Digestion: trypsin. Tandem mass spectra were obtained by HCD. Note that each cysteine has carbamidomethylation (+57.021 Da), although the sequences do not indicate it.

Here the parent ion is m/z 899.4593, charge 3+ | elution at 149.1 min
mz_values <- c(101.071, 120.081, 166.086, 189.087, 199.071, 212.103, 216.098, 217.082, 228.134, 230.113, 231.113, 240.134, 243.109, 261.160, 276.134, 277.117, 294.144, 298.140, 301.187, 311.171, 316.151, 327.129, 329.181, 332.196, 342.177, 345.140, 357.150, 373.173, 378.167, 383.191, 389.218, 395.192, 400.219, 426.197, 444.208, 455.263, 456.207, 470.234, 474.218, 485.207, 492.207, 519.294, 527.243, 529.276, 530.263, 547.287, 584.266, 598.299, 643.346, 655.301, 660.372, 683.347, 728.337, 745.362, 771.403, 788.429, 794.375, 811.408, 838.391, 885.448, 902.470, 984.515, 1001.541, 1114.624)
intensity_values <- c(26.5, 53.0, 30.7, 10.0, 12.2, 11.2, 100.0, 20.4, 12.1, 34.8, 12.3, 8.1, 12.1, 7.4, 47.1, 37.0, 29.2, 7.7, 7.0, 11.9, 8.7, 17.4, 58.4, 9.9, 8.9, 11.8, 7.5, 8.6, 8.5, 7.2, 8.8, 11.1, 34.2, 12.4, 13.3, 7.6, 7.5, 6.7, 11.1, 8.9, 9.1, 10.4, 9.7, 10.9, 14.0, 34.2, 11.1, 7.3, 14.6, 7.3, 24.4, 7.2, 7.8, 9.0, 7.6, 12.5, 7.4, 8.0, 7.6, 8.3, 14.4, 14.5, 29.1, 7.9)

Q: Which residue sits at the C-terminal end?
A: Phenylalanine, F.

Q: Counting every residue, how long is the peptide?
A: The peptide is 24 residues long.

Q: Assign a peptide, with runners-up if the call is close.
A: TNIAFLQNVLNNQQFLAGTVDTQF
ID confidence: near certain

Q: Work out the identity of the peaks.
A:
216.098	b2
329.181	b3
120.081	immonium F
276.134	y2-18
277.117	y2-17
230.113	internal TQ
547.287	b5
400.219	b4
166.086	y1
294.144	y2
1001.541	b9
101.071	immonium Q
660.372	b6
217.082	internal DT
327.129	internal DTQ-18
643.346	b6-17
984.515	b9-17
902.470	b8
530.263	b5-17
444.208	internal VDTQ
788.429	b7
199.071	b2-17
228.134	internal NI
243.109	internal QN
311.171	b3-18
345.140	internal DTQ
212.103	internal TQ-18
395.192	y3
529.276	b5-18
519.294	a5
189.087	internal DT-28
332.196	internal IAF
492.207	y4-18
342.177	internal QNV
485.207	internal NNQQ
389.218	internal FLQ
316.151	internal TVD
373.173	internal GTVD
378.167	y3-17
885.448	b8-17
1114.624	b10
298.140	internal TVD-18
838.391	y8
771.403	b7-17
455.263	internal LQNV
357.150	internal NNQ
261.160	internal FL
383.191	b4-17
301.187	a3
470.234	internal LNNQ

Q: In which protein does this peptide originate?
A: Pyruvate carboxylase, mitochondrial (PC, P11498), residues 457 to 480.

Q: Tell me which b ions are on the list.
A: b2, b3, b4, b5, b6, b7, b8, b9 and b10.

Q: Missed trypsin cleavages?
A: It has none.

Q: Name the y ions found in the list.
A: y1, y2, y3 and y8.